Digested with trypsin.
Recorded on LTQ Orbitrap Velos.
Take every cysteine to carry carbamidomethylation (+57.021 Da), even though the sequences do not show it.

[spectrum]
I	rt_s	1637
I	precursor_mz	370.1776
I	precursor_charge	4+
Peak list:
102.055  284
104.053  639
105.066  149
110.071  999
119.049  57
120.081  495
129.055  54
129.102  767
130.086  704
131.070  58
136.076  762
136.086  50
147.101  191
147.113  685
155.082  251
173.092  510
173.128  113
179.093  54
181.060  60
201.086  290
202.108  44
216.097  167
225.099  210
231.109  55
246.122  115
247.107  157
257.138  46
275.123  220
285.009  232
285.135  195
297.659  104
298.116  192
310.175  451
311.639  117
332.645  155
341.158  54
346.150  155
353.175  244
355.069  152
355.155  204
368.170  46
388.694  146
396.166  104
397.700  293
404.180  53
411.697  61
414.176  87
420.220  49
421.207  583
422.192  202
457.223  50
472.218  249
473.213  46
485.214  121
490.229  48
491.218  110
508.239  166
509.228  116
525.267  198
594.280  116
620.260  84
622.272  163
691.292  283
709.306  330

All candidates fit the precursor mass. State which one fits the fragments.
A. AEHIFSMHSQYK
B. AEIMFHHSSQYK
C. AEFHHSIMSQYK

It is C, AEFHHSIMSQYK.

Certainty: very high, 99%
Peak assignments:
110.071,Imm-H
129.102,y1-H2O
136.076,Imm-Y
130.086,y1-NH3
147.113,y1
104.053,Imm-M
421.207,y3-NH3
173.092,a2
120.081,Imm-F
310.175,y2
709.306,b6
201.086,b2
102.055,Imm-E
691.292,b6-H2O
275.123,int HH
225.099,int HS
355.155,b6^2
422.192,int FHH
525.267,y4
285.135,int FH
216.097,int SQ
508.239,y4-NH3
622.272,b5
346.150,b6-H2O^2
485.214,b4
311.639,b5^2
594.280,a5
396.166,int EFH-H2O
414.176,int EFH
411.697,b7^2
420.220,y3-H2O
257.138,int FH-CO